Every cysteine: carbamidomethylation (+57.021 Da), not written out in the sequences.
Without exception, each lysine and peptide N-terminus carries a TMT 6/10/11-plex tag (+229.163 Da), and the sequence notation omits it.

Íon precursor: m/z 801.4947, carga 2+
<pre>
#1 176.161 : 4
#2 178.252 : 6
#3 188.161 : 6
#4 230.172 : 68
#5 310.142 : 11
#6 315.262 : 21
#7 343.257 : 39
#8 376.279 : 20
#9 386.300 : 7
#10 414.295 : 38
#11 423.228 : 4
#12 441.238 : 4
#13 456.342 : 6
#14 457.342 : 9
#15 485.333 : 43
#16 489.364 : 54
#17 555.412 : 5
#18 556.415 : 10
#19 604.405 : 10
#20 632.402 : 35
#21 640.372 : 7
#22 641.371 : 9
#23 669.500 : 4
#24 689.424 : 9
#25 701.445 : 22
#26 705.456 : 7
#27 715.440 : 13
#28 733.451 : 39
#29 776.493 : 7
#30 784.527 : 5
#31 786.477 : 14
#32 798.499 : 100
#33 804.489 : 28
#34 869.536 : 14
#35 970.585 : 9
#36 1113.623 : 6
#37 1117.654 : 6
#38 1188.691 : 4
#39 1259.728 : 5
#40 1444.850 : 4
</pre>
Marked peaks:
- y1 +K, 376.279
- y2 +L, 489.364
- y4 +PD, 701.445
- y5 +P, 798.499
- y6 +A, 869.536
- y7 +T, 970.585
- y8 +F, 1117.654
- y9 +A, 1188.691
- y10 +A, 1259.728
- b1 +L, 343.257
- b2 +A, 414.295
- b3 +A, 485.333
- b4 +F, 632.402
- b5 +T, 733.451
- b6 +A, 804.489
- b9 +PPD, 1113.623
- b5-H2O, 715.440
- b6-H2O, 786.477
- a1, 315.262
- a2, 386.300
- a3, 457.342
- a4, 604.405
- a5, 705.456
- a6, 776.493
- internal-PPD, 310.142
- internal-PPDL, 423.228
- tag ion, 230.172
Sequence: LAAFTAPPDLK [secure]
Monoisotopic mass: 1600.9594 Da
Mass error: +9.6 ppm
Bonds covered: 9 of 10
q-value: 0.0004
Source protein: ATPase AAA-2 domain protein (Dhaf_0389, B8G1T3)
Protein positions: 412-422
Taxon: Desulfitobacterium hafniense
Measured neutral mass: 1600.975 Da
Order not fixed by the main ion series: P8-D9

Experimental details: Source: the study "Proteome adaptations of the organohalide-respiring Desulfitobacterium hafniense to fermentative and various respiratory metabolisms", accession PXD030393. The sample material stems from Desulfitobacterium hafniense DCB-2. Sample details: strain: DCB-2; material: cells; extract: OFF-Gel peptide fraction; fraction: 06. Cleaved with trypsin. Instrument: Orbitrap Fusion Lumos (fragmentation by HCD).